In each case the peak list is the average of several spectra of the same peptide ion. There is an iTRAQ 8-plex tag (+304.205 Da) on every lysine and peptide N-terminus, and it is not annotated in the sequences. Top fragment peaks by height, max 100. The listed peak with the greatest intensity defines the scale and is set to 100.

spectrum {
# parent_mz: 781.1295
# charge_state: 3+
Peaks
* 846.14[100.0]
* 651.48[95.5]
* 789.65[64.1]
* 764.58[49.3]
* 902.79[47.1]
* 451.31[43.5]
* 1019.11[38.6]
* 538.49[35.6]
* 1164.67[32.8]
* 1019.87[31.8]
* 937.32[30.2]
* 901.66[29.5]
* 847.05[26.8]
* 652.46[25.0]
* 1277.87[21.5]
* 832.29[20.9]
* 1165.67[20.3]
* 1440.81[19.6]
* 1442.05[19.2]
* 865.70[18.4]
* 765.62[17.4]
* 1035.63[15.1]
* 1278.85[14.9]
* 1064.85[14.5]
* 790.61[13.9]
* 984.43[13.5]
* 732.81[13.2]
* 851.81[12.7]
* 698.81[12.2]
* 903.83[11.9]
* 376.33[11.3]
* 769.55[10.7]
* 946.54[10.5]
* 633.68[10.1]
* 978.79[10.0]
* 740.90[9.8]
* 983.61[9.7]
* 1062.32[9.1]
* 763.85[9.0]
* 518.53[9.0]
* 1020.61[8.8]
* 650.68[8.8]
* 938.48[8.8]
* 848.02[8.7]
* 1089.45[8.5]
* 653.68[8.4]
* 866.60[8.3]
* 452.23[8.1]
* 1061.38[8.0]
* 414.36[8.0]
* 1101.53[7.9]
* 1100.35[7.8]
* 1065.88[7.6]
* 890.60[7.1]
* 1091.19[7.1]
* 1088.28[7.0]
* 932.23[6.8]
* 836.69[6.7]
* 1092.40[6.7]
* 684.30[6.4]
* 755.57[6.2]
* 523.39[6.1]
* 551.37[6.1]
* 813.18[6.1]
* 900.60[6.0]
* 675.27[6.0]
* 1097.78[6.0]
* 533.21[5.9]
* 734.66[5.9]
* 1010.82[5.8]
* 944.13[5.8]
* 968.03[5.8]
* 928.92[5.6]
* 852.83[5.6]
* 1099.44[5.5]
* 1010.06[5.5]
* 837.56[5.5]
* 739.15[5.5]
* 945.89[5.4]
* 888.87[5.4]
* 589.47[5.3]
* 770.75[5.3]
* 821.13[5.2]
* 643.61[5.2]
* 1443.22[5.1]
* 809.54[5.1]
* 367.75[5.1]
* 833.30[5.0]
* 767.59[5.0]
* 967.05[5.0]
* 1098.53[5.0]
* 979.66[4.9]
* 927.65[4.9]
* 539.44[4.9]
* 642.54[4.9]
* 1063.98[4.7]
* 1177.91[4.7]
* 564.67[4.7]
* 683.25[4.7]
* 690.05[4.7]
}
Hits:
  AFQTILGEIYHIISK 0.85
  AFQTVLAEIYHIISK 0.10
PTMs: only the fixed ones
Chemical formula: C96[13C]14H177N25[15N]2O28
Calculated monoisotopic mass: 2340.3667 Da
Bonds covered: 11 of 14
Protein: Ras-related protein RABA2c (RABA2C, Q96283)
Residues: 165-179
Protein's organism: Arabidopsis thaliana
Residues whose order the peaks leave open: Q3-I5
Assignments, taking the likeliest candidate:
m/z 376.33: b1
m/z 451.31: y1
m/z 452.23: y1 isotope
m/z 518.53: b7++
m/z 523.39: b2
m/z 538.49: y2
m/z 539.44: y2 isotope
m/z 589.47: y7++
m/z 651.48: y3 or b3
m/z 739.15: y10++
m/z 764.58: y4
m/z 765.62: y4 isotope
m/z 789.65: b11++
m/z 846.14: y12++ or b12++
m/z 865.70: b5
m/z 866.60: b5 isotope
m/z 901.66: y5
m/z 902.79: b13++
m/z 937.32: b14-H2O++
m/z 946.54: b14++
m/z 978.79: b6
m/z 979.66: b6 isotope
m/z 983.61: y14++
m/z 1035.63: b7
m/z 1064.85: y6
m/z 1065.88: y6 isotope
m/z 1164.67: b8
m/z 1165.67: b8 isotope
m/z 1177.91: y7
m/z 1277.87: b9
m/z 1278.85: b9 isotope
m/z 1440.81: b10

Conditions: The sample was taken from Arabidopsis thaliana. The peptide ions were fragmented by CID. Fragment masses are of low resolution, good to about 0.5 m/z.